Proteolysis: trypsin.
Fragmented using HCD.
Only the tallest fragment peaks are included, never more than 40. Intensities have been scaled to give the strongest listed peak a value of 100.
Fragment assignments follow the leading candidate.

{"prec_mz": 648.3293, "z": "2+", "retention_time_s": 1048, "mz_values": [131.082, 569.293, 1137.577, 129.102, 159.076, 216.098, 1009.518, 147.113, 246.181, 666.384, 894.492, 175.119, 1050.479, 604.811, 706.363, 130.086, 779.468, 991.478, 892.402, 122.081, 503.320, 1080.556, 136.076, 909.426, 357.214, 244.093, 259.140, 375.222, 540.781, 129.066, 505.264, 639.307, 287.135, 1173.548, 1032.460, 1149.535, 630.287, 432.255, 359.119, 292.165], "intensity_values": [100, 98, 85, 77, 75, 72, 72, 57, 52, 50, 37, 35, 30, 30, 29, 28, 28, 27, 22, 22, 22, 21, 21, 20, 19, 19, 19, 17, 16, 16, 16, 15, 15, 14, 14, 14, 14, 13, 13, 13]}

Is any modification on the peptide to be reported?
No, none to report.

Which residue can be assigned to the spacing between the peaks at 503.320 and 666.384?
Gap of 163.064 observed, consistent with residue mass 163.063 for tyrosine (Y).

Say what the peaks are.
{"internal AG": 129.066, "y1-H2O": 129.102, "y1-NH3": 130.086, "a2": 131.082, "immonium Y": 136.076, "y1": 147.113, "b2": 159.076, "b3": 216.098, "internal GAD": 244.093, "y2": 246.181, "a4": 259.140, "b4": 287.135, "internal YK": 292.165, "y3-H2O": 357.214, "internal GADD": 359.119, "y3": 375.222, "y4": 503.320, "y8²⁺": 505.264, "y9²⁺": 540.781, "y10²⁺": 569.293, "y11²⁺": 604.811, "y5": 666.384, "y6": 779.468, "y7": 894.492, "y8": 1009.518, "b10-H2O": 1032.460, "b10": 1050.479, "y9": 1080.556, "y10": 1137.577, "b11": 1149.535}

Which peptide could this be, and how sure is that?
SAGADDIYKEVK
Chance of being right: 0.99

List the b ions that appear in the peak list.
b2, b3, b4, b10 and b11.